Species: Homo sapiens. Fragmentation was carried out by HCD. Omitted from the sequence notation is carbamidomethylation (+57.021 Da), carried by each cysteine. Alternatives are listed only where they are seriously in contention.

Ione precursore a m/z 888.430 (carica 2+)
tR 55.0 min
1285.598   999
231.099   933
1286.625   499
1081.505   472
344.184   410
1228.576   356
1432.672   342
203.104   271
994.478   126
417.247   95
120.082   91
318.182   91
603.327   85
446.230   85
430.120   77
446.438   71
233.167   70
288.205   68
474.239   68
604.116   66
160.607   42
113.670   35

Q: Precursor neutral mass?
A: (m/z − 1.00728) × 2 = 1774.845 Da.

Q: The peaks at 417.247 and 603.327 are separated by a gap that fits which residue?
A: The gap comes to 186.080. The residue that fits is tryptophan (W), residue mass 186.079.

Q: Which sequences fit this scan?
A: TEIFGFSNNYWELR
Est. probability: 99%

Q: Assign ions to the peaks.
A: 288.205 [y2] | 417.247 [y3] | 603.327 [y4] | 994.478 [y7] | 1081.505 [y8] | 1228.576 [y9] | 1285.598 [y10] | 1432.672 [y11] | 231.099 [b2] | 344.184 [b3] | 203.104 [a2] | 318.182 [internal IFG] | 120.082 [immonium F]